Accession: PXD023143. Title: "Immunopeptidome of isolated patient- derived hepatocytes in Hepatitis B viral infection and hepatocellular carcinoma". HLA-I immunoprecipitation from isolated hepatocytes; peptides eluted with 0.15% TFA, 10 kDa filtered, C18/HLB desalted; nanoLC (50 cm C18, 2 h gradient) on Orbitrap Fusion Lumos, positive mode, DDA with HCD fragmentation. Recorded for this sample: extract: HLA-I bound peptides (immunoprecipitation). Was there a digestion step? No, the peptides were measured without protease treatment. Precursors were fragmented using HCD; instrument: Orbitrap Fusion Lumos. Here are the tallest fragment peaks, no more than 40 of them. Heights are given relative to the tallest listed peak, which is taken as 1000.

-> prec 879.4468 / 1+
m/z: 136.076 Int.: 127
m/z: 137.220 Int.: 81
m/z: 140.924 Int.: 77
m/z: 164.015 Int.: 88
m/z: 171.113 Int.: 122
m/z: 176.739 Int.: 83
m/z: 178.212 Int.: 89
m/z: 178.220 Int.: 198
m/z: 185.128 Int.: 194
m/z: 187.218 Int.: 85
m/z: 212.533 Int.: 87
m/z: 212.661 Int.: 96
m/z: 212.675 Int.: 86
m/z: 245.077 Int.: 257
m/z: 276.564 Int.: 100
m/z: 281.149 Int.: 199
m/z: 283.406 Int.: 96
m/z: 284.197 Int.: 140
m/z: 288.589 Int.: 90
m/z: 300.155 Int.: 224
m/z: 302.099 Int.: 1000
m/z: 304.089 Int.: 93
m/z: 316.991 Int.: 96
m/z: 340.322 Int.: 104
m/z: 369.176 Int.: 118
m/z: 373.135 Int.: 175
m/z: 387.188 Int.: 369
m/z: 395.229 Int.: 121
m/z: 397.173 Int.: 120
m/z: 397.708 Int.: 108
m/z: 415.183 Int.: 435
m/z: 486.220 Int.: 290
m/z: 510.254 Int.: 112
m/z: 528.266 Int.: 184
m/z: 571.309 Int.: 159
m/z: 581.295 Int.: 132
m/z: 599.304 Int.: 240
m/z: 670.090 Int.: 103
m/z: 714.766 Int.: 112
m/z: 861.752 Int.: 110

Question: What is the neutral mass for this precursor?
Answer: 878.440 Da, from (m/z − 1.00728) × 1.

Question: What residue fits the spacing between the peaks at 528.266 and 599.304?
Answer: A gap of 71.038 fits alanine (A), residue mass 71.037.

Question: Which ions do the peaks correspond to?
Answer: 281.15 is y2 +VY, 245.08 is b2 +DE, 302.10 is b3 +G, 415.18 is b4 +I, 528.27 is b5 +L, 599.30 is b6 +A, 397.17 is b4-H2O, 510.25 is b5-H2O, 581.30 is b6-H2O, 387.19 is a4, 571.31 is a6, 171.11 is GI internal, 185.13 is LA internal, 284.20 is GIL internal, 300.16 is EGI internal, 136.08 is imm Y

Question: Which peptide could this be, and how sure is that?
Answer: DEGILAVY (firm, 99%)

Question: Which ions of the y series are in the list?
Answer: y2.